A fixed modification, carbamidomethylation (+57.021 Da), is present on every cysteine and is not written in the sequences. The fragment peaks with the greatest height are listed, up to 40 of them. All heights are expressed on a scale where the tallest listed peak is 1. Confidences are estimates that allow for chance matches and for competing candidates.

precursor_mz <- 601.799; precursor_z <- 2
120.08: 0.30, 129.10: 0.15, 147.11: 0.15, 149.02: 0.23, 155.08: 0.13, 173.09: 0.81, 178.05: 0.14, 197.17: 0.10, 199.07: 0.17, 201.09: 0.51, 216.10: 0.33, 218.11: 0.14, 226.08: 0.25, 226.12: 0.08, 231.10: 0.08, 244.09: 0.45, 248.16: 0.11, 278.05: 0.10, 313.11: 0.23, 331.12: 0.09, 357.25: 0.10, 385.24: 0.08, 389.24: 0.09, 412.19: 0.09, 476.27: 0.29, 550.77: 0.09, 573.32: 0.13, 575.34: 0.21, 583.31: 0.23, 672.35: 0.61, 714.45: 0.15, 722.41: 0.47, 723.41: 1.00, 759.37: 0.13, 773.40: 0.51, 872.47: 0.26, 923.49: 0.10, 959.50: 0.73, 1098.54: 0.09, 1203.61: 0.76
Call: NESVTPADLEK
Chance of being right: 99%
Modifications: none; Chemical formula: C50H83N13O21; Theoretical neutral mass: 1201.5826 Da; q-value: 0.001; Source protein: Insulin-like growth factor 2 mRNA-binding protein 1 (IGF2BP1, Q9NZI8); Position in protein: 10-20; Taxon: Homo sapiens; Measured neutral mass: 1201.583 Da; Residues whose order the peaks leave open: N1-E2, P6-D8, L9-E10
Peak labels:
- y9, 959.50
- y6, 672.35
- y7, 773.40
- b2, 244.09
- a2, 216.10
- y8, 872.47
- b2-H2O, 226.08
- b3-H2O, 313.11
- y1-H2O, 129.10
- y1, 147.11
- b3, 331.12
- b4-H2O, 412.19
- y3, 389.24

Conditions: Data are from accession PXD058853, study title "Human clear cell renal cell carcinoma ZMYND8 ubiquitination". Material from Homo sapiens was analysed. Sample details: strain: HEK293T; material: cell lysate immunoprecipitate; genotype: overexpression of tagged ZMYND8, ubiquitin and SPOP. Proteolytic enzyme: trypsin. For these measurements the instrument was LTQ Orbitrap Elite. Fragments with a clear isotope pattern were recalculated as singly charged ions.